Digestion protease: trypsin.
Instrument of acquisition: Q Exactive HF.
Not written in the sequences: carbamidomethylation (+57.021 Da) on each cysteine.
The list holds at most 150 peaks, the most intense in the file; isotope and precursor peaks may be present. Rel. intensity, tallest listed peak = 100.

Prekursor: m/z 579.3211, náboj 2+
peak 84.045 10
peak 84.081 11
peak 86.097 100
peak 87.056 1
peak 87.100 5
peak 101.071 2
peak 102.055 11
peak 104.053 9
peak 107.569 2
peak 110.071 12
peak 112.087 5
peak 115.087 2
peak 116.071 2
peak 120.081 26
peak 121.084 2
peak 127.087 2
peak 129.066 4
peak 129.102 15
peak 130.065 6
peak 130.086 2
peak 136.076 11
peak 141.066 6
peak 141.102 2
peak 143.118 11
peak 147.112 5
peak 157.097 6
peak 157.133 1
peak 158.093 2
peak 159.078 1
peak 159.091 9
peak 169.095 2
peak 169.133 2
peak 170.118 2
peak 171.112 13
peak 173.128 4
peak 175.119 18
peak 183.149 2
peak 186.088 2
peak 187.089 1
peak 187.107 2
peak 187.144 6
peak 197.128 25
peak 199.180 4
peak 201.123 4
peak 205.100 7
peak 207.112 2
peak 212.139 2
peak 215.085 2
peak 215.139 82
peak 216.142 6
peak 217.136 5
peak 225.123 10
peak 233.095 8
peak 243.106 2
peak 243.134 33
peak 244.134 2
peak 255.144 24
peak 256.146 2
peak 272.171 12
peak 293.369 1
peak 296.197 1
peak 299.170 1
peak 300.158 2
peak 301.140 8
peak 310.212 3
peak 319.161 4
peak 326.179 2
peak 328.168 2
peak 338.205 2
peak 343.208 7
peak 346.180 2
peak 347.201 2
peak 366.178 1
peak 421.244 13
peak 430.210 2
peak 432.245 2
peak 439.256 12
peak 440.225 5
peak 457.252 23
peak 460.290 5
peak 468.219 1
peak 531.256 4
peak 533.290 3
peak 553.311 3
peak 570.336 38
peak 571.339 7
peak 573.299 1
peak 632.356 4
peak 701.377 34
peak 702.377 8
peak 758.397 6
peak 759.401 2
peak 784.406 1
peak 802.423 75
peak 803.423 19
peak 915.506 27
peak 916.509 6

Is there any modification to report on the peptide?
None to report.

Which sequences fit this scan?
ELITMLNAPR [very high]

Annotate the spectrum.
ion	m/z
imm E-H2O	84.045
imm L/I	86.097
imm N	87.056
imm L/I 13C	87.100
a1+	102.055
imm M	104.053
imm R-NH3	112.087
internal AP-CO	141.102
y1-NH3+	158.093
internal AP	169.095
y1+	175.119
internal NA	186.088
internal TM-CO	205.100
internal TM-H2O	215.085
a2+	215.139
a2+ 13C	216.142
b2-H2O+	225.123
internal TM	233.095
b2+	243.134
b2+ 13C	244.134
y2-NH3+	255.144
y2-NH3+ 13C	256.146
y2+	272.171
internal LNA	299.170
y3-NH3+	326.179
internal ITM-H2O	328.168
b3-H2O+	338.205
y3+	343.208
internal ITM	346.180
internal MLNA	430.210
b4-H2O+	439.256
y4-NH3+	440.225
y4+	457.252
y5-NH3+	553.311
y5+	570.336
y5+ 13C	571.339
y7-H2O+	784.406
y7+	802.423
y7+ 13C	803.423
y8+	915.506
y8+ 13C	916.509

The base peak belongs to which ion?
For m/z 86.097, the assignment is imm L/I: the immonium ion of leucine or isoleucine.

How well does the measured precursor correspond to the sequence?
Calculated m/z: 579.3210; error: +0.2 ppm.

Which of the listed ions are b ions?
b2.